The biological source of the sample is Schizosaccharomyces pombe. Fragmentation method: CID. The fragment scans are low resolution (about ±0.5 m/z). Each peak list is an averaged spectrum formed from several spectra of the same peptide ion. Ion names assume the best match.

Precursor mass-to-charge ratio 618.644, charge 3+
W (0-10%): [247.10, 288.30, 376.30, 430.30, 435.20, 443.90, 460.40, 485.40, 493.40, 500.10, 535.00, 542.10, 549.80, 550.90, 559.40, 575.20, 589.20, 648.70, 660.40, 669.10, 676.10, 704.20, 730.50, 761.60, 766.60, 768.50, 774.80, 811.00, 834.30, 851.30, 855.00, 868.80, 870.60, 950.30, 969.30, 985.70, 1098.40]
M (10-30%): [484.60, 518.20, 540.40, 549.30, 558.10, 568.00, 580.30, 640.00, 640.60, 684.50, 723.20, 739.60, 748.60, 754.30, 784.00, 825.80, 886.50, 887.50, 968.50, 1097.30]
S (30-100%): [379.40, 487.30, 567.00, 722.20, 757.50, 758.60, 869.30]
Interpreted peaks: y7^2+ (379.40) | y8^2+ (443.90) | y4 (460.40) | b9^2+ or y9-H2O^2+ (484.60) | y9^2+ (493.40) | b5-H2O (500.10) | b5 (518.20) | b10-H2O^2+ (540.40) | b10^2+ (549.30) | y5 (559.40) | y10^2+ (567.00) | b6 (575.20) | y11^2+ (640.60) | y6 (660.40) | y12^2+ (669.10) | b7-H2O (704.20) | b7 (722.20) | b7 isotope (723.20) | b14^2+ (754.30) | y7 (757.50) | y7 isotope (758.60) | b15^2+ (811.00) | b8-H2O (851.30) | b8 (869.30) | y8 (886.50) | y8 isotope (887.50) | y9-NH3 or b9 (968.50) | y9 (985.70) | b10 (1097.30) | b10 isotope (1098.40)
Peptide call: ADDSEGFFVEPTVLLSK (secure)
Mods: none; Theoretical neutral mass: 1852.9095 Da; Explained intensity: 64%; Protein: Probable delta-1-pyrroline-5-carboxylate dehydrogenase (SPBC24C6.04, O74766); Residues: 406-422; Residues the ladder does not order: A1-E5, S16-K17